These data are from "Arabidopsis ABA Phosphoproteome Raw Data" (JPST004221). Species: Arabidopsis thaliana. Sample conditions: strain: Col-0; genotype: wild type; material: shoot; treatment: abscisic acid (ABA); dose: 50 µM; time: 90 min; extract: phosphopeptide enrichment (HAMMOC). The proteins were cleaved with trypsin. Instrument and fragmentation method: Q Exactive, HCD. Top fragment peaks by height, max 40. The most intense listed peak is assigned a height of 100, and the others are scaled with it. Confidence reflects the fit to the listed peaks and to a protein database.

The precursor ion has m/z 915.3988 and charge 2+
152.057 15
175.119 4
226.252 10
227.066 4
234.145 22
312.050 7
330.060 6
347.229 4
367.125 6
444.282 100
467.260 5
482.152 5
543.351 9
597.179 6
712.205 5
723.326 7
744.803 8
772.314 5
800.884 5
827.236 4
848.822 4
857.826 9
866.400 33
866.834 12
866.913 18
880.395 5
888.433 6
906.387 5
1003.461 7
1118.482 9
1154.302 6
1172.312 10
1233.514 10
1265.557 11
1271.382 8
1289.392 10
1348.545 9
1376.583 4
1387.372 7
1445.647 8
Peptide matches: {"ASKPT(ph)GPSGSPWYGSDR": "70%", "ASKPTGPSGS(ph)PWYGSDR": "15%"}
Localization is not certain.
Neutral mass: 1828.783 Da
Peak assignments for the first candidate: prec-98^2 at 866.400, y12 at 1265.557, y14-98 at 1445.647, y14-98^2 at 723.326, b5-98 at 467.260, y7 at 880.395, y14^2 at 772.314, prec-18^2 at 906.387, y1 at 175.119